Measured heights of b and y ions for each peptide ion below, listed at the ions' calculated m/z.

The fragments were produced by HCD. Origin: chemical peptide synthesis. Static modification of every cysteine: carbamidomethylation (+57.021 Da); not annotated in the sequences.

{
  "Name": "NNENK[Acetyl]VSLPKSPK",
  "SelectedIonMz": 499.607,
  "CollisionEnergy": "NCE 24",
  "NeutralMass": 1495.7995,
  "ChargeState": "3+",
  "m_z": [147.113, 229.093, 244.166, 278.676, 321.646, 331.198, 335.218, 358.136, 378.734, 414.696, 428.269, 471.238, 513.321, 556.345, 570.343, 634.864, 669.429, 675.854, 691.886, 741.353, 756.461, 828.385, 855.530],
  "abundance": [2, 25, 8, 12, 3, 5, 10, 8, 20, 1, 23, 4, 24, 36, 68, 100, 5, 3, 45, 1, 23, 1, 9],
  "label": ["y1", "b2", "y2", "y5(2+)", "b5(2+)", "y3", "y6(2+)", "b3", "y7(2+)", "b7(2+)", "y8(2+)", "b8(2+)", "y9(2+)", "y5", "y10(2+)", "y11(2+)", "y6", "b12(2+)", "y12(2+)", "b6", "y7", "b7", "y8"]
}

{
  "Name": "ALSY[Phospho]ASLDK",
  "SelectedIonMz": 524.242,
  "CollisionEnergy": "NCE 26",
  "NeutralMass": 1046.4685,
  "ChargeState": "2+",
  "m_z": [147.113, 185.128, 262.140, 272.160, 375.224, 432.181, 462.256, 488.723, 533.293, 776.323, 863.355, 976.439],
  "abundance": [4, 24, 4, 3, 2, 17, 5, 19, 8, 10, 100, 2],
  "label": ["y1", "b2", "y2", "b3", "y3", "y7(2+)", "y4", "y8(2+)", "y5", "y6", "y7", "y8"]
}

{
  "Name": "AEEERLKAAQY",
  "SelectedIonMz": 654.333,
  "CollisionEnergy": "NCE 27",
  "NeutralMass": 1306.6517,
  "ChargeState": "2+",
  "m_z": [182.081, 201.087, 310.140, 330.130, 381.177, 425.251, 428.730, 452.214, 459.172, 464.248, 489.772, 499.767, 554.293, 563.796, 580.309, 615.273, 618.815, 693.393, 728.357, 849.494, 856.452, 927.489, 978.537, 998.527, 1107.579, 1126.585],
  "abundance": [12, 62, 52, 9, 18, 4, 3, 15, 5, 15, 31, 26, 48, 100, 14, 26, 16, 6, 37, 10, 87, 63, 7, 89, 17, 5],
  "label": ["y1", "b2", "y2", "b3", "y3", "y7(2+)", "b7(2+)", "y4", "b4", "b8(2+)", "y8(2+)", "b9(2+)", "y9(2+)", "b10(2+)", "y5", "b5", "y10(2+)", "y6", "b6", "y7", "b7", "b8", "y8", "b9", "y9", "b10"]
}

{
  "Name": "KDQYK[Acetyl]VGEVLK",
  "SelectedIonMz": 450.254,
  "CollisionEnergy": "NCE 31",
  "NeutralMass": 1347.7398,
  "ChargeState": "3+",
  "m_z": [147.113, 244.129, 260.197, 353.182, 359.265, 372.188, 407.755, 488.308, 535.251, 545.329, 644.398, 705.357, 814.503],
  "abundance": [30, 13, 34, 7, 14, 10, 2, 7, 25, 100, 72, 30, 2],
  "label": ["y1", "b2", "y2", "b5(2+)", "y3", "b3", "y7(2+)", "y4", "b4", "y5", "y6", "b5", "y7"]
}

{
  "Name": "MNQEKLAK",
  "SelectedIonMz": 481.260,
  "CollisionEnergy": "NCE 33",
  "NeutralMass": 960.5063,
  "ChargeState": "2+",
  "m_z": [147.113, 218.150, 246.091, 331.234, 358.719, 374.149, 415.740, 459.329, 503.192, 588.372, 716.430, 744.371, 815.408, 830.473],
  "abundance": [65, 42, 38, 28, 9, 15, 64, 25, 9, 51, 75, 12, 14, 100],
  "label": ["y1", "y2", "b2", "y3", "y6(2+)", "b3", "y7(2+)", "y4", "b4", "y5", "y6", "b6", "b7", "y7"]
}